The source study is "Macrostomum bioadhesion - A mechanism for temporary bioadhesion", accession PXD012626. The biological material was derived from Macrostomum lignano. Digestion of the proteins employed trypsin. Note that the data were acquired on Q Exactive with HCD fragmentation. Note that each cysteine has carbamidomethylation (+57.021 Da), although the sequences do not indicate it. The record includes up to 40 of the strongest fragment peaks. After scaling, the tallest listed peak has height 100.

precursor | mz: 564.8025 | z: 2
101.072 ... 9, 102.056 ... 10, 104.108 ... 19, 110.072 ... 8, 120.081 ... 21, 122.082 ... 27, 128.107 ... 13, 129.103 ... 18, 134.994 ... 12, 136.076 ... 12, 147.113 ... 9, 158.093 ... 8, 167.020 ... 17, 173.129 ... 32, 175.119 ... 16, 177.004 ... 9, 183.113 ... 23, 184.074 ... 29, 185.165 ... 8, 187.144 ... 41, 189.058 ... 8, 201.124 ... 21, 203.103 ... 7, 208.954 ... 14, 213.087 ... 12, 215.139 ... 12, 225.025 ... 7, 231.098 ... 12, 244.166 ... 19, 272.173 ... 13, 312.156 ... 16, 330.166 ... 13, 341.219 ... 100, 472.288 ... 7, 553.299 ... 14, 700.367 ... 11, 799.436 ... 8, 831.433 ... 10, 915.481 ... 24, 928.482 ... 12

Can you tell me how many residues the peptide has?
Peptide length = 10 residues.

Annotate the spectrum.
{"imm. E": 102.056, "imm. F": 120.081, "y1-18": 129.103, "y1": 147.113, "a2": 173.129, "b2-18": 183.113, "b2": 201.124, "int TE-28": 203.103, "int PD": 213.087, "int TE": 231.098, "y2": 244.166, "b3-18": 312.156, "b3": 330.166, "y3": 341.219, "y5": 553.299, "y6": 700.367, "y7": 799.436, "y8": 928.482}

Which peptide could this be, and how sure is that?
* VTEVFPDPPK, 99%

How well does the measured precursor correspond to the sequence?
Error +3.7 ppm vs. calculated m/z 564.8004.

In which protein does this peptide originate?
Arginase (A0A1I8GWE2), residues 93 to 102; number of other genes with the same peptide: 3.

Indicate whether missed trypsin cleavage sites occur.
None.

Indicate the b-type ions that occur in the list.
b2 and b3.